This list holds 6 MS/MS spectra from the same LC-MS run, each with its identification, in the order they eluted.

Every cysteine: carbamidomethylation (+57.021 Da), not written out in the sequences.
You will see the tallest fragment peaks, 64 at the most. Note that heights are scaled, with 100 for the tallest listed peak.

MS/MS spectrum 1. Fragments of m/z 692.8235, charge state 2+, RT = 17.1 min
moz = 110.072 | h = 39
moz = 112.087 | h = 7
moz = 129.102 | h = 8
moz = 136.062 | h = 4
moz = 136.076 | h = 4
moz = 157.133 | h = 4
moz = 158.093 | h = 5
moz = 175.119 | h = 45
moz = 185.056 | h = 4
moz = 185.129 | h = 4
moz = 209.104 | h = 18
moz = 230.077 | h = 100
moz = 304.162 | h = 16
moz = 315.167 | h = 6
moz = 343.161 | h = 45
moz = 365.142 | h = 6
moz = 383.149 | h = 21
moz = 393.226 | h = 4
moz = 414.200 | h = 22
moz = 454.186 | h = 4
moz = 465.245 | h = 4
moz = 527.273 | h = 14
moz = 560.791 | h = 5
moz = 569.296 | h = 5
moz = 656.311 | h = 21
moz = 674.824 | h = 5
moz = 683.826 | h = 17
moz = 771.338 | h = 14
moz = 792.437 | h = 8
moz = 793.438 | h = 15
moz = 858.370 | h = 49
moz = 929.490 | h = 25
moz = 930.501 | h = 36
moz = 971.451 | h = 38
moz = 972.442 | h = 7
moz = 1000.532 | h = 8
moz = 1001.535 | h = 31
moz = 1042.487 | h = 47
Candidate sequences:
- DNIALSDEHNTR | 99%
Peak labels:
moz = 110.072 | h = 39 | id = immonium H
moz = 112.087 | h = 7 | id = immonium R-NH3
moz = 129.102 | h = 8 | id = ?
moz = 136.062 | h = 4 | id = ?
moz = 136.076 | h = 4 | id = ?
moz = 157.133 | h = 4 | id = IA-CO internal
moz = 158.093 | h = 5 | id = y1-NH3
moz = 175.119 | h = 45 | id = y1
moz = 185.056 | h = 4 | id = ?
moz = 185.129 | h = 4 | id = IA internal
moz = 209.104 | h = 18 | id = ?
moz = 230.077 | h = 100 | id = b2
moz = 304.162 | h = 16 | id = ?
moz = 315.167 | h = 6 | id = a3
moz = 343.161 | h = 45 | id = b3
moz = 365.142 | h = 6 | id = ?
moz = 383.149 | h = 21 | id = ?
moz = 393.226 | h = 4 | id = ?
moz = 414.200 | h = 22 | id = b4
moz = 454.186 | h = 4 | id = ?
moz = 465.245 | h = 4 | id = ?
moz = 527.273 | h = 14 | id = ?
moz = 560.791 | h = 5 | id = ?
moz = 569.296 | h = 5 | id = ?
moz = 656.311 | h = 21 | id = y5
moz = 674.824 | h = 5 | id = ?
moz = 683.826 | h = 17 | id = precursor-H2O^2
moz = 771.338 | h = 14 | id = y6
moz = 792.437 | h = 8 | id = ?
moz = 793.438 | h = 15 | id = ?
moz = 858.370 | h = 49 | id = ?
moz = 929.490 | h = 25 | id = ?
moz = 930.501 | h = 36 | id = ?
moz = 971.451 | h = 38 | id = y8
moz = 972.442 | h = 7 | id = ?
moz = 1000.532 | h = 8 | id = ?
moz = 1001.535 | h = 31 | id = ?
moz = 1042.487 | h = 47 | id = y9
Likely interfering peptide: MNHAHSQALFAR (2+), giving b3 383.15, y3 393.23, b4 454.19, y7 792.44, y8 929.49, y9 1000.53

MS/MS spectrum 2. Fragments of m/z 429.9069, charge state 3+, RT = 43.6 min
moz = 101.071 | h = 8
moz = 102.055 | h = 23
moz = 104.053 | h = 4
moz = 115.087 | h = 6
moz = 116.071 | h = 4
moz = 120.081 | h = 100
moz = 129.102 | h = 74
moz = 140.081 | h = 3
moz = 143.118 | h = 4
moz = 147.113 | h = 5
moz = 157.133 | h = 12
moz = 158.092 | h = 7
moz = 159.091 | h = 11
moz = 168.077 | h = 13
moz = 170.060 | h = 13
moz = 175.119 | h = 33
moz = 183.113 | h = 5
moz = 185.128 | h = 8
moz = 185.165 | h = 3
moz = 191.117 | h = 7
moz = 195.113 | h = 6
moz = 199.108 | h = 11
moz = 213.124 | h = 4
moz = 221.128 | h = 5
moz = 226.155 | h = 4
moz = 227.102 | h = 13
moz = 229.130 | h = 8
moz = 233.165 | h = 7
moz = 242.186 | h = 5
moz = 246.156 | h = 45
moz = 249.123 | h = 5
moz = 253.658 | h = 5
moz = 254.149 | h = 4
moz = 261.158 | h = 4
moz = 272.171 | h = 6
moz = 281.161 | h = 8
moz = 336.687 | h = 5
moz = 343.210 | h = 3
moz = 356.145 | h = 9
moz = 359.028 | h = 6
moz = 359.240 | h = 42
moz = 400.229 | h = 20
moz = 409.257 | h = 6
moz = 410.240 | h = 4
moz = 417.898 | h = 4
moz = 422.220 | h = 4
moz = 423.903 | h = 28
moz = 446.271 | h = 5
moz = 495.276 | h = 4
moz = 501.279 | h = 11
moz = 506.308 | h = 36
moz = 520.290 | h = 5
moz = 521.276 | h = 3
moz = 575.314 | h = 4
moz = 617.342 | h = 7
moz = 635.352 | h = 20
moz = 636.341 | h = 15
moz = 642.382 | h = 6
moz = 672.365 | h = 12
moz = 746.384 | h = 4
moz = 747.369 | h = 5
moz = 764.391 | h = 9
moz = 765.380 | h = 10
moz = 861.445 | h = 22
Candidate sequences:
- QGLKPEEFIAR | 99%
Peak labels:
moz = 101.071 | h = 8 | id = a1
moz = 102.055 | h = 23 | id = immonium E
moz = 104.053 | h = 4 | id = ?
moz = 115.087 | h = 6 | id = ?
moz = 116.071 | h = 4 | id = ?
moz = 120.081 | h = 100 | id = immonium F
moz = 129.102 | h = 74 | id = ?
moz = 140.081 | h = 3 | id = ?
moz = 143.118 | h = 4 | id = ?
moz = 147.113 | h = 5 | id = ?
moz = 157.133 | h = 12 | id = IA-CO internal
moz = 158.092 | h = 7 | id = a2
moz = 159.091 | h = 11 | id = ?
moz = 168.077 | h = 13 | id = b2-H2O
moz = 170.060 | h = 13 | id = ?
moz = 175.119 | h = 33 | id = y1
moz = 183.113 | h = 5 | id = ?
moz = 185.128 | h = 8 | id = IA internal
moz = 185.165 | h = 3 | id = ?
moz = 191.117 | h = 7 | id = ?
moz = 195.113 | h = 6 | id = ?
moz = 199.108 | h = 11 | id = PE-CO internal
moz = 213.124 | h = 4 | id = ?
moz = 221.128 | h = 5 | id = ?
moz = 226.155 | h = 4 | id = KP internal
moz = 227.102 | h = 13 | id = PE internal
moz = 229.130 | h = 8 | id = y2-NH3
moz = 233.165 | h = 7 | id = FI-CO internal
moz = 242.186 | h = 5 | id = LK internal
moz = 246.156 | h = 45 | id = y2
moz = 249.123 | h = 5 | id = ?
moz = 253.658 | h = 5 | id = y4^2
moz = 254.149 | h = 4 | id = b5-NH3^2
moz = 261.158 | h = 4 | id = FI internal
moz = 272.171 | h = 6 | id = ?
moz = 281.161 | h = 8 | id = b3-H2O
moz = 336.687 | h = 5 | id = ?
moz = 343.210 | h = 3 | id = ?
moz = 356.145 | h = 9 | id = PEE internal
moz = 359.028 | h = 6 | id = ?
moz = 359.240 | h = 42 | id = y3
moz = 400.229 | h = 20 | id = ?
moz = 409.257 | h = 6 | id = b4-H2O
moz = 410.240 | h = 4 | id = b4-NH3
moz = 417.898 | h = 4 | id = ?
moz = 422.220 | h = 4 | id = y7-H2O^2
moz = 423.903 | h = 28 | id = precursor-H2O^3
moz = 446.271 | h = 5 | id = ?
moz = 495.276 | h = 4 | id = y8^2
moz = 501.279 | h = 11 | id = ?
moz = 506.308 | h = 36 | id = y4
moz = 520.290 | h = 5 | id = ?
moz = 521.276 | h = 3 | id = ?
moz = 575.314 | h = 4 | id = ?
moz = 617.342 | h = 7 | id = y5-H2O
moz = 635.352 | h = 20 | id = y5
moz = 636.341 | h = 15 | id = b6-NH3
moz = 642.382 | h = 6 | id = ?
moz = 672.365 | h = 12 | id = ?
moz = 746.384 | h = 4 | id = y6-H2O
moz = 747.369 | h = 5 | id = y6-NH3
moz = 764.391 | h = 9 | id = y6
moz = 765.380 | h = 10 | id = b7-NH3
moz = 861.445 | h = 22 | id = y7

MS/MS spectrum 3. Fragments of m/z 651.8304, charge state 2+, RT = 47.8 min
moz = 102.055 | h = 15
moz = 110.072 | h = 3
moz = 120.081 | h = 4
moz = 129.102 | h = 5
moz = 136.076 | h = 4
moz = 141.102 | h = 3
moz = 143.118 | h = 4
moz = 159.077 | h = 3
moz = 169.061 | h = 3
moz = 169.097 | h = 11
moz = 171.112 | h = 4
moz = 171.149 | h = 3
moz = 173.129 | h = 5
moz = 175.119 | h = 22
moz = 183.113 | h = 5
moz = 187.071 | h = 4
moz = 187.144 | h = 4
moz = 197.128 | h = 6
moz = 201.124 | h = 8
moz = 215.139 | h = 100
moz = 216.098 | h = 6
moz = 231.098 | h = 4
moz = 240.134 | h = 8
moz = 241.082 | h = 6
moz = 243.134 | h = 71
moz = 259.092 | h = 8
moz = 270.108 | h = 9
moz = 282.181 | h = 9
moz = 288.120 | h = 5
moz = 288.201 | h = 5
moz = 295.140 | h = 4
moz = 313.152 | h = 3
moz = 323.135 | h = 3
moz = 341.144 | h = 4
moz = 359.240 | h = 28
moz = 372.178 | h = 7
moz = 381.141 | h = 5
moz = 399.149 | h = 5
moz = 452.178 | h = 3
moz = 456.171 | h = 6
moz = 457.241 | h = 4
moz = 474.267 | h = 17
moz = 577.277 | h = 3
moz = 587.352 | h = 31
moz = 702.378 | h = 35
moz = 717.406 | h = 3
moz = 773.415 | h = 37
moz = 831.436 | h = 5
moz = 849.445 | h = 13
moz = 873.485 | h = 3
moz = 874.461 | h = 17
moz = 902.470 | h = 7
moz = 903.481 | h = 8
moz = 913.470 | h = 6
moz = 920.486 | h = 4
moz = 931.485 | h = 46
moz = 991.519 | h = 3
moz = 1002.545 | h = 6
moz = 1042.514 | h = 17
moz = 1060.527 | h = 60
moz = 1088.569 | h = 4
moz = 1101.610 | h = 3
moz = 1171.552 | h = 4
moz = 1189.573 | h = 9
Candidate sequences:
- LEEGTADLDALR | 99%
Peak labels:
moz = 102.055 | h = 15 | id = immonium E
moz = 110.072 | h = 3 | id = ?
moz = 120.081 | h = 4 | id = ?
moz = 129.102 | h = 5 | id = ?
moz = 136.076 | h = 4 | id = ?
moz = 141.102 | h = 3 | id = ?
moz = 143.118 | h = 4 | id = ?
moz = 159.077 | h = 3 | id = GT internal
moz = 169.061 | h = 3 | id = EG-H2O internal
moz = 169.097 | h = 11 | id = ?
moz = 171.112 | h = 4 | id = ?
moz = 171.149 | h = 3 | id = ?
moz = 173.129 | h = 5 | id = ?
moz = 175.119 | h = 22 | id = y1
moz = 183.113 | h = 5 | id = ?
moz = 187.071 | h = 4 | id = EG internal
moz = 187.144 | h = 4 | id = ?
moz = 197.128 | h = 6 | id = ?
moz = 201.124 | h = 8 | id = ?
moz = 215.139 | h = 100 | id = a2
moz = 216.098 | h = 6 | id = ?
moz = 231.098 | h = 4 | id = EE-CO internal
moz = 240.134 | h = 8 | id = ?
moz = 241.082 | h = 6 | id = EE-H2O internal
moz = 243.134 | h = 71 | id = b2
moz = 259.092 | h = 8 | id = EE internal
moz = 270.108 | h = 9 | id = EGT-H2O internal
moz = 282.181 | h = 9 | id = ?
moz = 288.120 | h = 5 | id = EGT internal
moz = 288.201 | h = 5 | id = y2
moz = 295.140 | h = 4 | id = ?
moz = 313.152 | h = 3 | id = ?
moz = 323.135 | h = 3 | id = ?
moz = 341.144 | h = 4 | id = ?
moz = 359.240 | h = 28 | id = y3
moz = 372.178 | h = 7 | id = b3
moz = 381.141 | h = 5 | id = ?
moz = 399.149 | h = 5 | id = ?
moz = 452.178 | h = 3 | id = ?
moz = 456.171 | h = 6 | id = ?
moz = 457.241 | h = 4 | id = y4-NH3
moz = 474.267 | h = 17 | id = y4
moz = 577.277 | h = 3 | id = ?
moz = 587.352 | h = 31 | id = y5
moz = 702.378 | h = 35 | id = y6
moz = 717.406 | h = 3 | id = ?
moz = 773.415 | h = 37 | id = y7
moz = 831.436 | h = 5 | id = ?
moz = 849.445 | h = 13 | id = ?
moz = 873.485 | h = 3 | id = ?
moz = 874.461 | h = 17 | id = y8
moz = 902.470 | h = 7 | id = ?
moz = 903.481 | h = 8 | id = ?
moz = 913.470 | h = 6 | id = y9-H2O
moz = 920.486 | h = 4 | id = ?
moz = 931.485 | h = 46 | id = y9
moz = 991.519 | h = 3 | id = ?
moz = 1002.545 | h = 6 | id = ?
moz = 1042.514 | h = 17 | id = y10-H2O
moz = 1060.527 | h = 60 | id = y10
moz = 1088.569 | h = 4 | id = ?
moz = 1101.610 | h = 3 | id = ?
moz = 1171.552 | h = 4 | id = y11-H2O
moz = 1189.573 | h = 9 | id = y11

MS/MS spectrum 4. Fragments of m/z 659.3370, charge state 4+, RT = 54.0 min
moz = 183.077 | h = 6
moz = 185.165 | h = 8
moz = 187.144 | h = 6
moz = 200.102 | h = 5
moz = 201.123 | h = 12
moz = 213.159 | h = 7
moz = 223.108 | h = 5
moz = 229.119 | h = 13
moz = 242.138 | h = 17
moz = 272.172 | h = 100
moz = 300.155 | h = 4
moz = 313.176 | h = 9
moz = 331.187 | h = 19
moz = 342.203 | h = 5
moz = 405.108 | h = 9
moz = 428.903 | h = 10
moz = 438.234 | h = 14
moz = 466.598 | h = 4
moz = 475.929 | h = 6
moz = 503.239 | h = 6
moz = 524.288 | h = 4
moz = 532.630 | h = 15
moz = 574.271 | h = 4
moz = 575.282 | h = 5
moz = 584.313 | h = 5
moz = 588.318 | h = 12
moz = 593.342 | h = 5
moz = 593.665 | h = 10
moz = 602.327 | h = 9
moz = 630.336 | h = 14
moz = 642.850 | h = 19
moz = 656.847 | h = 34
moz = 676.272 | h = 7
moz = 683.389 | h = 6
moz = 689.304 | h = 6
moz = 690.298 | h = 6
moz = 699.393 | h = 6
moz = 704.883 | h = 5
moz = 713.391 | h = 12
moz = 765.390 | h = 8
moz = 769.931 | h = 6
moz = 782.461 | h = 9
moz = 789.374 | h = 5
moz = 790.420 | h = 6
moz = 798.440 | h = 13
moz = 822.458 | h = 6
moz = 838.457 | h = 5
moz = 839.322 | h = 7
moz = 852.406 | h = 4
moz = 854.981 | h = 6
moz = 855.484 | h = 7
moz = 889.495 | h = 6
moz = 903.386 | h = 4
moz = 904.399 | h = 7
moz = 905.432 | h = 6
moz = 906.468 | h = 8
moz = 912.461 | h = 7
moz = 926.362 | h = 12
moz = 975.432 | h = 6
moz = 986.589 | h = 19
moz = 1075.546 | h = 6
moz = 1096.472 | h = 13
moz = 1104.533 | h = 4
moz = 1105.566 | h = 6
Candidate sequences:
- RAQVEVVHQAGHLLGLSYCEDPR | 99%
Peak labels:
moz = 183.077 | h = 6 | id = ?
moz = 185.165 | h = 8 | id = ?
moz = 187.144 | h = 6 | id = ?
moz = 200.102 | h = 5 | id = AQ internal
moz = 201.123 | h = 12 | id = LS internal
moz = 213.159 | h = 7 | id = ?
moz = 223.108 | h = 5 | id = ?
moz = 229.119 | h = 13 | id = VE internal
moz = 242.138 | h = 17 | id = ?
moz = 272.172 | h = 100 | id = y2
moz = 300.155 | h = 4 | id = ?
moz = 313.176 | h = 9 | id = ?
moz = 331.187 | h = 19 | id = ?
moz = 342.203 | h = 5 | id = ?
moz = 405.108 | h = 9 | id = CED internal
moz = 428.903 | h = 10 | id = ?
moz = 438.234 | h = 14 | id = b12^3
moz = 466.598 | h = 4 | id = ?
moz = 475.929 | h = 6 | id = b13^3
moz = 503.239 | h = 6 | id = ?
moz = 524.288 | h = 4 | id = b9^2
moz = 532.630 | h = 15 | id = b15^3
moz = 574.271 | h = 4 | id = ?
moz = 575.282 | h = 5 | id = ?
moz = 584.313 | h = 5 | id = b5
moz = 588.318 | h = 12 | id = b11^2
moz = 593.342 | h = 5 | id = ?
moz = 593.665 | h = 10 | id = ?
moz = 602.327 | h = 9 | id = ?
moz = 630.336 | h = 14 | id = ?
moz = 642.850 | h = 19 | id = ?
moz = 656.847 | h = 34 | id = b12^2
moz = 676.272 | h = 7 | id = y5
moz = 683.389 | h = 6 | id = b6
moz = 689.304 | h = 6 | id = ?
moz = 690.298 | h = 6 | id = ?
moz = 699.393 | h = 6 | id = ?
moz = 704.883 | h = 5 | id = b13-NH3^2
moz = 713.391 | h = 12 | id = b13^2
moz = 765.390 | h = 8 | id = ?
moz = 769.931 | h = 6 | id = b14^2
moz = 782.461 | h = 9 | id = ?
moz = 789.374 | h = 5 | id = ?
moz = 790.420 | h = 6 | id = ?
moz = 798.440 | h = 13 | id = b15^2
moz = 822.458 | h = 6 | id = ?
moz = 838.457 | h = 5 | id = ?
moz = 839.322 | h = 7 | id = ?
moz = 852.406 | h = 4 | id = ?
moz = 854.981 | h = 6 | id = b16^2
moz = 855.484 | h = 7 | id = b16^2 iso1
moz = 889.495 | h = 6 | id = b17-H2O^2
moz = 903.386 | h = 4 | id = ?
moz = 904.399 | h = 7 | id = ?
moz = 905.432 | h = 6 | id = ?
moz = 906.468 | h = 8 | id = ?
moz = 912.461 | h = 7 | id = ?
moz = 926.362 | h = 12 | id = y7
moz = 975.432 | h = 6 | id = ?
moz = 986.589 | h = 19 | id = ?
moz = 1075.546 | h = 6 | id = ?
moz = 1096.472 | h = 13 | id = y9
moz = 1104.533 | h = 4 | id = ?
moz = 1105.566 | h = 6 | id = ?

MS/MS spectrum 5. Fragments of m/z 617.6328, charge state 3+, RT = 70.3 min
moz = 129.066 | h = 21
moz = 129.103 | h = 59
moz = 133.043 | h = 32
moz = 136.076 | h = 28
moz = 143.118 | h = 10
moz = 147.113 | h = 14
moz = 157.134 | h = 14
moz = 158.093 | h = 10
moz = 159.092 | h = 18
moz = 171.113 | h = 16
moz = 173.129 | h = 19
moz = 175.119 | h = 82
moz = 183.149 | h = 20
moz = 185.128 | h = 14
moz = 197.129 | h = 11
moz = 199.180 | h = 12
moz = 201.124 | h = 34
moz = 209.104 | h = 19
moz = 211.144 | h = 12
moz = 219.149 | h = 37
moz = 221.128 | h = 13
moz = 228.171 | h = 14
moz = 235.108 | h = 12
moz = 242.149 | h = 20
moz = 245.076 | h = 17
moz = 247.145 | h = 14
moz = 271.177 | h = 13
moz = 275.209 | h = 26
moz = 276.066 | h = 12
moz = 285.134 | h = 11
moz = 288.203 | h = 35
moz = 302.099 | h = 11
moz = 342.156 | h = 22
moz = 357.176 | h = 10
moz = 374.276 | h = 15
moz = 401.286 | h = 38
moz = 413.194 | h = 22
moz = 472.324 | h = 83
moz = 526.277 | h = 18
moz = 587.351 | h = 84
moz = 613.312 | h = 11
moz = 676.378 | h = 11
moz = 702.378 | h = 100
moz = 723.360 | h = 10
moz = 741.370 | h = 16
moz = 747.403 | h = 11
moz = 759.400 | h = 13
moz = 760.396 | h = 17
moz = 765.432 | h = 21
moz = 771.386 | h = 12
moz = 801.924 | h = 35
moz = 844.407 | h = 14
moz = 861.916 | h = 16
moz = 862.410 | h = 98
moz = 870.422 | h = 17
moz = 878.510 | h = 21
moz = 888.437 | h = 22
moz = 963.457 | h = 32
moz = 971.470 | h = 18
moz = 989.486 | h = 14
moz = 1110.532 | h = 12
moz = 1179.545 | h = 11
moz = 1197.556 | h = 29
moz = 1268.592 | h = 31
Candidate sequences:
- GALGFHASFTCDDALLR | 99%
Peak labels:
moz = 129.066 | h = 21 | id = b2
moz = 129.103 | h = 59 | id = ?
moz = 133.043 | h = 32 | id = immonium C(cam)
moz = 136.076 | h = 28 | id = ?
moz = 143.118 | h = 10 | id = LG-CO internal
moz = 147.113 | h = 14 | id = ?
moz = 157.134 | h = 14 | id = AL-CO internal
moz = 158.093 | h = 10 | id = y1-NH3
moz = 159.092 | h = 18 | id = ?
moz = 171.113 | h = 16 | id = LG internal
moz = 173.129 | h = 19 | id = ?
moz = 175.119 | h = 82 | id = y1
moz = 183.149 | h = 20 | id = ?
moz = 185.128 | h = 14 | id = AL internal
moz = 197.129 | h = 11 | id = ?
moz = 199.180 | h = 12 | id = ?
moz = 201.124 | h = 34 | id = ?
moz = 209.104 | h = 19 | id = HA internal
moz = 211.144 | h = 12 | id = ?
moz = 219.149 | h = 37 | id = ?
moz = 221.128 | h = 13 | id = ?
moz = 228.171 | h = 14 | id = ?
moz = 235.108 | h = 12 | id = SF internal
moz = 242.149 | h = 20 | id = b3
moz = 245.076 | h = 17 | id = ?
moz = 247.145 | h = 14 | id = ?
moz = 271.177 | h = 13 | id = y2-NH3
moz = 275.209 | h = 26 | id = ?
moz = 276.066 | h = 12 | id = CD internal
moz = 285.134 | h = 11 | id = FH internal
moz = 288.203 | h = 35 | id = y2
moz = 302.099 | h = 11 | id = DDA internal
moz = 342.156 | h = 22 | id = GFH internal
moz = 357.176 | h = 10 | id = ?
moz = 374.276 | h = 15 | id = ?
moz = 401.286 | h = 38 | id = y3
moz = 413.194 | h = 22 | id = GFHA internal
moz = 472.324 | h = 83 | id = y4
moz = 526.277 | h = 18 | id = ?
moz = 587.351 | h = 84 | id = y5
moz = 613.312 | h = 11 | id = ?
moz = 676.378 | h = 11 | id = ?
moz = 702.378 | h = 100 | id = y6
moz = 723.360 | h = 10 | id = b8-H2O
moz = 741.370 | h = 16 | id = b8
moz = 747.403 | h = 11 | id = ?
moz = 759.400 | h = 13 | id = ?
moz = 760.396 | h = 17 | id = ?
moz = 765.432 | h = 21 | id = ?
moz = 771.386 | h = 12 | id = ?
moz = 801.924 | h = 35 | id = ?
moz = 844.407 | h = 14 | id = ?
moz = 861.916 | h = 16 | id = y15^2
moz = 862.410 | h = 98 | id = y7
moz = 870.422 | h = 17 | id = b9-H2O
moz = 878.510 | h = 21 | id = ?
moz = 888.437 | h = 22 | id = b9
moz = 963.457 | h = 32 | id = y8
moz = 971.470 | h = 18 | id = b10-H2O
moz = 989.486 | h = 14 | id = b10
moz = 1110.532 | h = 12 | id = y9
moz = 1179.545 | h = 11 | id = y10-H2O
moz = 1197.556 | h = 29 | id = y10
moz = 1268.592 | h = 31 | id = y11

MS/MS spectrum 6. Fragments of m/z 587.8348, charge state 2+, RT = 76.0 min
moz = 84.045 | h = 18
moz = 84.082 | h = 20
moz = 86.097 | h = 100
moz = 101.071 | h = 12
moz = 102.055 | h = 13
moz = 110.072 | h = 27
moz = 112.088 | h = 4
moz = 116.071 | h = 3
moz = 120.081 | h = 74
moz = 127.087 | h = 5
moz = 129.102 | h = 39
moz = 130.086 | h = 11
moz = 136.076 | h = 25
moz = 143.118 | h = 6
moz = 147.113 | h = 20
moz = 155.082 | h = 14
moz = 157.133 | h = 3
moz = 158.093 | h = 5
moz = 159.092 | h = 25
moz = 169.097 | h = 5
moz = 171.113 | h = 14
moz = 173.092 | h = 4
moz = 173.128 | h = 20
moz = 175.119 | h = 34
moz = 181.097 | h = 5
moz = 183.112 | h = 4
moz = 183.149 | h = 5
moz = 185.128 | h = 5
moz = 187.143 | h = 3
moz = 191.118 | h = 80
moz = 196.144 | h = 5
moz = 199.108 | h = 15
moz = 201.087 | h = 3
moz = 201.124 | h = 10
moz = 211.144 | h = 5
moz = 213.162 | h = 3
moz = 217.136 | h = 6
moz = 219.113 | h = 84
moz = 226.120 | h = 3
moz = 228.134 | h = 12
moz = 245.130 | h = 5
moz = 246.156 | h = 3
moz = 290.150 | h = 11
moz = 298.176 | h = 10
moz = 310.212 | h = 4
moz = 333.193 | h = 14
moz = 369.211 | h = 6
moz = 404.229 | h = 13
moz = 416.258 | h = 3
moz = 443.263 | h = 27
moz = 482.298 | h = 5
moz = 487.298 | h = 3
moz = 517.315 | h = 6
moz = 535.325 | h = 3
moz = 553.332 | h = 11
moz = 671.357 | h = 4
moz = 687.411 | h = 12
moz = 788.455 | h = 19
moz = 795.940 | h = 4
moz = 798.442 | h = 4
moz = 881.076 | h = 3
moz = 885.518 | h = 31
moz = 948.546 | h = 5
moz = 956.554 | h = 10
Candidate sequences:
- AFAPTVALAWK | 99%
Peak labels:
moz = 84.045 | h = 18 | id = ?
moz = 84.082 | h = 20 | id = immonium K-NH3
moz = 86.097 | h = 100 | id = immonium L/I
moz = 101.071 | h = 12 | id = ?
moz = 102.055 | h = 13 | id = ?
moz = 110.072 | h = 27 | id = ?
moz = 112.088 | h = 4 | id = ?
moz = 116.071 | h = 3 | id = ?
moz = 120.081 | h = 74 | id = immonium F
moz = 127.087 | h = 5 | id = ?
moz = 129.102 | h = 39 | id = y1-H2O
moz = 130.086 | h = 11 | id = y1-NH3
moz = 136.076 | h = 25 | id = ?
moz = 143.118 | h = 6 | id = VA-CO internal
moz = 147.113 | h = 20 | id = y1
moz = 155.082 | h = 14 | id = ?
moz = 157.133 | h = 3 | id = AL-CO internal
moz = 158.093 | h = 5 | id = ?
moz = 159.092 | h = 25 | id = immonium W
moz = 169.097 | h = 5 | id = AP internal
moz = 171.113 | h = 14 | id = VA internal
moz = 173.092 | h = 4 | id = ?
moz = 173.128 | h = 20 | id = TV-CO internal
moz = 175.119 | h = 34 | id = ?
moz = 181.097 | h = 5 | id = PT-H2O internal
moz = 183.112 | h = 4 | id = TV-H2O internal
moz = 183.149 | h = 5 | id = ?
moz = 185.128 | h = 5 | id = AL internal
moz = 187.143 | h = 3 | id = ?
moz = 191.118 | h = 80 | id = a2
moz = 196.144 | h = 5 | id = ?
moz = 199.108 | h = 15 | id = PT internal
moz = 201.087 | h = 3 | id = ?
moz = 201.124 | h = 10 | id = TV internal
moz = 211.144 | h = 5 | id = ?
moz = 213.162 | h = 3 | id = ?
moz = 217.136 | h = 6 | id = ?
moz = 219.113 | h = 84 | id = b2
moz = 226.120 | h = 3 | id = ?
moz = 228.134 | h = 12 | id = ?
moz = 245.130 | h = 5 | id = ?
moz = 246.156 | h = 3 | id = ?
moz = 290.150 | h = 11 | id = b3
moz = 298.176 | h = 10 | id = PTV internal
moz = 310.212 | h = 4 | id = ?
moz = 333.193 | h = 14 | id = y2
moz = 369.211 | h = 6 | id = APTV internal
moz = 404.229 | h = 13 | id = y3
moz = 416.258 | h = 3 | id = ?
moz = 443.263 | h = 27 | id = y8^2
moz = 482.298 | h = 5 | id = PTVAL internal
moz = 487.298 | h = 3 | id = ?
moz = 517.315 | h = 6 | id = y4
moz = 535.325 | h = 3 | id = ?
moz = 553.332 | h = 11 | id = PTVALA internal
moz = 671.357 | h = 4 | id = ?
moz = 687.411 | h = 12 | id = y6
moz = 788.455 | h = 19 | id = y7
moz = 795.940 | h = 4 | id = ?
moz = 798.442 | h = 4 | id = ?
moz = 881.076 | h = 3 | id = ?
moz = 885.518 | h = 31 | id = y8
moz = 948.546 | h = 5 | id = ?
moz = 956.554 | h = 10 | id = y9

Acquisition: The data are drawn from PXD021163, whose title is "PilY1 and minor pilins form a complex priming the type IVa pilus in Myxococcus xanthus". This one is from Myxococcus xanthus DK 1622. The sample: strain: DK1622 derivative. Enzyme used for proteolysis: trypsin. Source instrument: Q Exactive.